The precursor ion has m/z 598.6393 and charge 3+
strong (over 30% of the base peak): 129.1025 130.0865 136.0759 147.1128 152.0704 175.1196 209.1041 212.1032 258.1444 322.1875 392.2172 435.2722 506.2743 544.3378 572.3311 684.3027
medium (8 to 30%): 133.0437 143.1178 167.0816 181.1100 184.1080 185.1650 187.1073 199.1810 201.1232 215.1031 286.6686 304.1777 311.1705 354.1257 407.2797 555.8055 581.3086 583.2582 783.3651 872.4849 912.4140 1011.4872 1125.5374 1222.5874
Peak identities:
y1-H2O+ 129.10
y1-NH3+ 130.09
immonium C(cam) 133.04
y1+ 147.11
a2+ 181.11
internal PN-CO 184.11
internal VT 201.12
b2+ 209.10
internal PN 212.10
y2-H2O+ 258.14
b5++ 286.67
b3-H2O+ 304.18
internal PNV 311.17
b3+ 322.19
b7++ 392.22
a4+ 407.28
b4+ 435.27
b9++ 506.27
a5+ 544.34
b10++ 555.81
b5+ 572.33
y4+ 583.26
y5+ 684.30
y6+ 783.37
y7+ 912.41
y8+ 1011.49
y9+ 1125.54
y10+ 1222.59
ID: HALLHPNVEVTC[Carbamidomethyl]FEK
P(correct): 99%
Mods: carbamidomethylation on C12
Elemental formula: C80H124N22O23S
Monoisotopic mass: 1792.8930 Da
Share of listed intensity explained: 75%
Bonds covered: 11 of 14
Protein match: Flavin-containing monooxygenase (fmo-5, G5ED43)
Residues: 22-36
Taxon: Caenorhabditis elegans
Observed mass: 1792.896 Da

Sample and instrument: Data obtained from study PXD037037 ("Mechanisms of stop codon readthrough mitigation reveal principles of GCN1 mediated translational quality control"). Species in the dataset: Caenorhabditis elegans and Homo sapiens. Enzyme used for proteolysis: trypsin. The measurements used Q Exactive HF as the mass spectrometer and HCD for fragmentation.